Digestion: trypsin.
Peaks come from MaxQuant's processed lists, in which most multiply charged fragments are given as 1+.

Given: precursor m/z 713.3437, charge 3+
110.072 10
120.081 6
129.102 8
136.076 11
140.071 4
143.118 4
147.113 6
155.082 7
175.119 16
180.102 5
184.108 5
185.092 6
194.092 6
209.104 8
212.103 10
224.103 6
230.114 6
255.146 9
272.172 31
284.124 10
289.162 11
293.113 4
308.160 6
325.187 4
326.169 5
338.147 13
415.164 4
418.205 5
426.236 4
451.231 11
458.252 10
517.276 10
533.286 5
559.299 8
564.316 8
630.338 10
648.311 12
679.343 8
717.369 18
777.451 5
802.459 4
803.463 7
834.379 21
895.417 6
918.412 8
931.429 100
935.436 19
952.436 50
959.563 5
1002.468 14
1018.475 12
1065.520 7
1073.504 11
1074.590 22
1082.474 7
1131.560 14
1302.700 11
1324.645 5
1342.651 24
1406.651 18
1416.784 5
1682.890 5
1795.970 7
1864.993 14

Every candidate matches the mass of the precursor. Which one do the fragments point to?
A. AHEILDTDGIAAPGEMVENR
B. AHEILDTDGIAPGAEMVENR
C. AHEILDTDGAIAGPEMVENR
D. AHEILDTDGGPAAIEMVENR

A - AHEILDTDGIAAPGEMVENR. Matches among the b and y ions: 17 for A, 15 for B, 14 for C and 12 for D.

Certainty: 99%
Assigned peaks:
| m/z | ion |
|---|---|
| 110.072 | immonium H |
| 155.082 | internal PG |
| 175.119 | y1+ |
| 209.104 | b2+ |
| 284.124 | internal PGE |
| 289.162 | y2+ |
| 338.147 | b3+ |
| 415.164 | internal PGEM |
| 418.205 | y3+ |
| 451.231 | b4+ |
| 517.276 | y4+ |
| 564.316 | b5+ |
| 648.311 | y5+ |
| 679.343 | b6+ |
| 834.379 | y7+ |
| 895.417 | b8+ |
| 931.429 | y8+ |
| 952.436 | b9+ |
| 1002.468 | y9+ |
| 1065.520 | b10+ |
| 1073.504 | y10+ |